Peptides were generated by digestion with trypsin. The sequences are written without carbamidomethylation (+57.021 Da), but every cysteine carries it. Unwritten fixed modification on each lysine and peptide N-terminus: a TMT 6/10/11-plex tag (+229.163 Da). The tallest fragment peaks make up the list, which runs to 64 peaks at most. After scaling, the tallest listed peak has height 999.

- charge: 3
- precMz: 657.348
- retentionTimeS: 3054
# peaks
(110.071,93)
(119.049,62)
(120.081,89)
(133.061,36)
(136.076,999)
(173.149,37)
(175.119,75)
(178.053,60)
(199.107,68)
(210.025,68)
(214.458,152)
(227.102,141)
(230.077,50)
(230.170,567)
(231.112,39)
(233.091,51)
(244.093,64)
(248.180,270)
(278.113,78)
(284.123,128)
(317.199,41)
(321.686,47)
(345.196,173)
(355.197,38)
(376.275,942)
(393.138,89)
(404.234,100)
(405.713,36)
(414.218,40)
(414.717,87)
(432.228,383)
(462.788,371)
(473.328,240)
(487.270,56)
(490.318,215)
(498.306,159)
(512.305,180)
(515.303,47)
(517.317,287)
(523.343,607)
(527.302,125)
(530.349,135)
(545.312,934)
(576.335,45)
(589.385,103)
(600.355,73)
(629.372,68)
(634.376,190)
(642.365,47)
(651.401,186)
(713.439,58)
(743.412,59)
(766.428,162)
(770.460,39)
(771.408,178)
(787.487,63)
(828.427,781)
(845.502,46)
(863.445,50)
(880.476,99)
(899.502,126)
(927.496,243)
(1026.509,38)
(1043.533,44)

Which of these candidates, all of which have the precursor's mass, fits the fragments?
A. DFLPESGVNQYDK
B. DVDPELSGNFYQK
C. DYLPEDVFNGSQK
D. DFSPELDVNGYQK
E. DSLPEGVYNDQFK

Select E (DSLPEGVYNDQFK).

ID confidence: confident, 99%
Fragment ions: F immonium 120.081; Y immonium 136.076; internal PE-CO 199.107; internal PE 227.102; internal ND 230.077; intact tag 230.170; internal DQ 244.093; internal YN 278.113; internal PEG 284.123; a1 317.199; b1 345.196; y1 376.275; internal YND 393.138; a2 404.234; b2-H2O 414.218; b2 432.228; a3 517.317; y2 523.343; b3-H2O 527.302; b3 545.312; y3-NH3 634.376; b4 642.365; y3 651.401; a5 743.412; y4 766.428; b5 771.408; b6 828.427; y5-NH3 863.445; y5 880.476; a7 899.502; b7 927.496; y6-NH3 1026.509; y6 1043.533